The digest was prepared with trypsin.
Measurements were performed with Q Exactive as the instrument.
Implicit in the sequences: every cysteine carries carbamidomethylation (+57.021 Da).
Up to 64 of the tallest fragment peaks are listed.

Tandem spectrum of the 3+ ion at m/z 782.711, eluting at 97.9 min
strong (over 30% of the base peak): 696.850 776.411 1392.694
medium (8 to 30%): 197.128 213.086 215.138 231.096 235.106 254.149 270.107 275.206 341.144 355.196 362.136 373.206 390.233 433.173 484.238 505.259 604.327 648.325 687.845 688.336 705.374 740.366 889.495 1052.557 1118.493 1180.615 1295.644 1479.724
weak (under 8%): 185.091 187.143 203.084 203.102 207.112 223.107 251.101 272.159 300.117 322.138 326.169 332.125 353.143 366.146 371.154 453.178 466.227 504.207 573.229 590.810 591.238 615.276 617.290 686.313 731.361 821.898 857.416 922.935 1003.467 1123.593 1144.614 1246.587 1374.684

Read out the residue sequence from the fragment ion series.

For the precursor at m/z 782.711 in charge state 3+, the neutral mass is 2345.111 Da.

Series: y; read from: C-terminus; start: water plus a proton (19.018):
y2 275.206: +256.188 = a gap consistent with K + K
y3 390.233: +115.027 = D
y4 505.259: +115.026 = D
y5 604.327: +99.068 = V
y6 705.374: +101.047 = T
y7 776.411: +71.037 = A
y8 889.495: +113.084 = L/I
y9 1052.557: +163.062 = Y
y10 1123.593: +71.036 = A
y11 1180.615: +57.022 = G
y12 1295.644: +115.029 = a gap consistent with D
y13 1392.694: +97.050 = P
y14 1479.724: +87.030 = S
How far from the last y ion to MH+? 866.39 = a gap that this step does not resolve

Here is the b series, read from the N-terminus and starting from a proton (1.007):
b? 272.159: +271.152 = a gap that this step does not resolve
b? 373.206: +101.047 = T

From b 373.206, y 1479.724 and the neutral mass: 494.20 = a gap that this step does not resolve

Reading, N- to C-terminus: [271.152 Da]T[494.20 Da]SP[115.029 Da]GAYLATVDD[256.188 Da] (unresolved stretches are given as masses). L = Leu or Ile.

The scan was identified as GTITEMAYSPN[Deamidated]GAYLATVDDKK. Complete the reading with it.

The gap of 271.152 is GTI, calculated 271.153.
The gap of 494.20 is EMAY, calculated 494.184.
The gap of 115.029 is N[Deamidated], calculated 115.027.
The gap of 256.188 is KK, calculated 256.190.
Peptide mass: 2345.110 Da (calculated).

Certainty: secure
Annotated peaks: 185.091 [internal SP], 187.143 [internal TI-CO], 197.128 [internal TI-H2O], 203.084 [internal MA], 203.102 [internal TE-CO], 207.112 [internal AY-CO], 213.086 [internal PN[Deamidated]], 215.138 [internal TI], 223.107 [internal YS-CO], 231.096 [internal TE], 235.106 [internal AY], 251.101 [internal YS], 254.149 [b3-H2O], 270.107 [internal PN[Deamidated]G], 272.159 [b3], 275.206 [y2], 300.117 [internal SPN[Deamidated]], 322.138 [internal AYS], 332.125 [internal EMA], 341.144 [internal PN[Deamidated]GA], 355.196 [b4-H2O], 362.136 [internal TEM], 366.146 [internal MAY], 373.206 [b4], 390.233 [y3], 433.173 [internal TEMA], 453.178 [internal MAYS], 484.238 [b5-H2O], 504.207 [internal PN[Deamidated]GAY], 505.259 [y4], 590.810 [y11++], 604.327 [y5], 615.276 [b6-H2O], 617.290 [internal PN[Deamidated]GAYL], 648.325 [y12++], 686.313 [b7-H2O], 687.845 [y13-H2O++], 688.336 [y13-NH3++], 696.850 [y13++], 705.374 [y6], 731.361 [y14-H2O++], 740.366 [y14++], 776.411 [y7], 821.898 [y15++], 857.416 [y16++], 889.495 [y8], 922.935 [y17++], 1052.557 [y9], 1123.593 [y10], 1180.615 [y11], 1295.644 [y12], 1374.684 [y13-H2O], 1392.694 [y13], 1479.724 [y14]